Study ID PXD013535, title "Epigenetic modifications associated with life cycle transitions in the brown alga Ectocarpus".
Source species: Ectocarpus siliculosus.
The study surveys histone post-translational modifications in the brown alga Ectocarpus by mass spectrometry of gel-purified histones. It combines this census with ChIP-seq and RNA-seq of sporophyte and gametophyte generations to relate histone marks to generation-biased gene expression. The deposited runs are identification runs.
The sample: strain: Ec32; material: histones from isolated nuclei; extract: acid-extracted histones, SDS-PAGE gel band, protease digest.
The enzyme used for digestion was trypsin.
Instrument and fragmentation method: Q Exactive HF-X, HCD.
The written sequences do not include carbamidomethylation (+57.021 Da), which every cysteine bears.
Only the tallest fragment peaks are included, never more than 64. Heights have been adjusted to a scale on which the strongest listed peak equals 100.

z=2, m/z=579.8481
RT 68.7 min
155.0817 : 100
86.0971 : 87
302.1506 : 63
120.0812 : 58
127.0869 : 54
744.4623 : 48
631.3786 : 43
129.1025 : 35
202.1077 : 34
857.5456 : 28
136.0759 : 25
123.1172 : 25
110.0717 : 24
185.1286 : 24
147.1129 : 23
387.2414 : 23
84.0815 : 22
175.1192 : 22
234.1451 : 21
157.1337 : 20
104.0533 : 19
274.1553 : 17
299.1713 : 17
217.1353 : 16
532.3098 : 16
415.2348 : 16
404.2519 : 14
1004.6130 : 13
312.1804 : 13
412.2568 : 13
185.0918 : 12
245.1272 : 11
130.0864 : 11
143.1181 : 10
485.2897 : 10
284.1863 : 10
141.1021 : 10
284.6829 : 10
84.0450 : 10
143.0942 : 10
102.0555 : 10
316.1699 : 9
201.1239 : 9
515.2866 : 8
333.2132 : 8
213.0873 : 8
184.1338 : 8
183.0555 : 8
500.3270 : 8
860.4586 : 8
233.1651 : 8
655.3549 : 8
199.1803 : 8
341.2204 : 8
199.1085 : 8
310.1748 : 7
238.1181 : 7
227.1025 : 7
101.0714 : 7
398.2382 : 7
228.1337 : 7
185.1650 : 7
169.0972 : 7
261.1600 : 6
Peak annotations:
  155.08 b2
  86.10 imm L/I
  302.15 b3
  120.08 imm F
  127.09 a2
  744.46 y7
  631.38 y6
  129.10 y1-H2O
  857.55 y8
  147.11 y1
  387.24 a4
  84.08 imm K-NH3
  234.15 y2
  274.16 a3
  299.17 internal VQA
  217.14 internal PF-CO
  532.31 y5
  415.23 b4
  404.25 y4
  1004.61 y9
  412.26 internal LVQA
  245.13 internal PF
  130.09 y1-NH3
  84.05 imm Q-NH3
  515.29 y5-NH3
  333.21 y3
  233.17 internal FL-CO
  341.22 internal LVQ
  101.07 imm Q
  398.24 internal VQAV
  228.13 internal VQ
  261.16 internal FL
Call: GPFLLVQAVSK
Reliability: 99%
Elemental formula: C55H91N13O14 | Precursor mass error: +0.7 ppm | From protein: Ketoreductase domain-containing protein (Esi_0082_0084, D8LTE4) | Neutral mass: 1157.682 Da | Residues whose order the peaks leave open: G1-P2